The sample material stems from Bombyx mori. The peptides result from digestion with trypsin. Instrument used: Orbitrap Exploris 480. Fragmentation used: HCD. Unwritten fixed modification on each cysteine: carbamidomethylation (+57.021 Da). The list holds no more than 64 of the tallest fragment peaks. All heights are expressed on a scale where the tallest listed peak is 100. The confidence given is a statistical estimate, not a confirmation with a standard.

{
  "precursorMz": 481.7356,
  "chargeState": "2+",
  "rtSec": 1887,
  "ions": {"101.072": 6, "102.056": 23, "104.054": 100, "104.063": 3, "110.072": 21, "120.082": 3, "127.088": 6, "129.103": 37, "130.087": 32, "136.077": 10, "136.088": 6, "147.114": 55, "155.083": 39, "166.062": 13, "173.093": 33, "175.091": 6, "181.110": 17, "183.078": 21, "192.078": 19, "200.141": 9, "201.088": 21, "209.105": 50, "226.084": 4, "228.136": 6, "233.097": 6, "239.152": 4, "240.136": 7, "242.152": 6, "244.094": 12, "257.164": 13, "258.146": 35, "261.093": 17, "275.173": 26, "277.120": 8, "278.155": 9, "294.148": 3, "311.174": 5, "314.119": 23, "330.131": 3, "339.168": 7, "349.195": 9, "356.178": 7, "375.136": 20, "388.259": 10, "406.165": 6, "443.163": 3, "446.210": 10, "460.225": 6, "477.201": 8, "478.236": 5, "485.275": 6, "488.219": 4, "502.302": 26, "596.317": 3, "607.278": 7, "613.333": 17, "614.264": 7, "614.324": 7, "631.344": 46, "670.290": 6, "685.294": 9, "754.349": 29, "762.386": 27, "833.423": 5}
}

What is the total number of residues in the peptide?
8 residues long.

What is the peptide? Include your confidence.
  EAMENIQK (almost certain, 99%)

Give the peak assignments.
104.054 Imm-M | 147.114 y1 | 631.344 y5 | 129.103 y1-H2O | 258.146 y2-NH3 | 173.093 a2 | 130.087 y1-NH3 | 762.386 y6 | 502.302 y4 | 275.173 y2 | 314.119 b3-H2O | 102.056 a1 | 201.088 b2 | 183.078 b2-H2O | 375.136 internal MEN | 613.333 y5-H2O | 261.093 internal ME | 257.164 y2-H2O | 244.094 internal EN | 388.259 y3 | 200.141 internal NI-CO | 614.324 y5-NH3 | 233.097 internal ME-CO | 228.136 internal NI | 242.152 internal IQ | 670.290 b6-H2O | 485.275 y4-NH3 | 101.072 Imm-Q | 833.423 y7 | 488.219 internal MENI | 226.084 internal EN-H2O | 443.163 b4-H2O
Probable second peptide in the scan: AHFEEAMK, 2+, precursor 481.73. Ions: 209.105 b2 | 278.155 y2 | 349.195 y3 | 478.236 y4 | 607.278 y5 | 614.264 b5 | 685.294 b6 | 754.349 y6